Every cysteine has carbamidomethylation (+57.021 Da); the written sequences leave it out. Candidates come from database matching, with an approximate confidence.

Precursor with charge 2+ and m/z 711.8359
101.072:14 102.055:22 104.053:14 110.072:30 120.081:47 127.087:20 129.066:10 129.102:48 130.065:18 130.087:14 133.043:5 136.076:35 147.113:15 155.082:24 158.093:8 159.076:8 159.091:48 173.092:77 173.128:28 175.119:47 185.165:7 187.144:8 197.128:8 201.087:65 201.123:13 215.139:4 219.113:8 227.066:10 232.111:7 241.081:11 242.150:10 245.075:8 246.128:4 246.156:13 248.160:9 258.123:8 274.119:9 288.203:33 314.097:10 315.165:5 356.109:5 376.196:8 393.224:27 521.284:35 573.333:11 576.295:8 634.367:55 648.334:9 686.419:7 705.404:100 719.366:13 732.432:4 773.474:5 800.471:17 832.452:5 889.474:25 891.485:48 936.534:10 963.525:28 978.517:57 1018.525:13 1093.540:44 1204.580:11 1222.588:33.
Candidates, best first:
1) AEEDSWALQFAR [almost certain]
Molecular formula: C63H91N17O21
Precursor mass error: -0.2 ppm
Explained intensity: 60%
Backbone bonds with an ion: 10 of 11
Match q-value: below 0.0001
Protein match: Proline iminopeptidase (DPMN_057837, A0A9D4HFD0)
Location: 247-258
Measured neutral mass: 1421.657 Da
Residues the ladder does not order: A1-E2
Peaks accounted for: [(101.072, "imm. Q"), (102.055, "imm. E"), (120.081, "imm. F"), (158.093, "y1-NH3"), (159.091, "imm. W"), (173.092, "a2"), (175.119, "y1"), (201.087, "b2"), (219.113, "int. FA"), (227.066, "int. ED-H2O"), (242.150, "int. LQ"), (245.075, "int. ED"), (246.156, "y2"), (258.123, "int. WA"), (274.119, "int. SW"), (376.196, "y3-NH3"), (393.224, "y3"), (521.284, "y4"), (634.367, "y5"), (705.404, "y6"), (891.485, "y7"), (978.517, "y8"), (1093.540, "y9"), (1204.580, "y10-H2O"), (1222.588, "y10")]

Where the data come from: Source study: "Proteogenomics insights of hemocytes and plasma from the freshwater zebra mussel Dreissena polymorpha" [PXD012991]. Sample from Dreissena polymorpha. The sample was digested using trypsin. Data were collected on Q Exactive.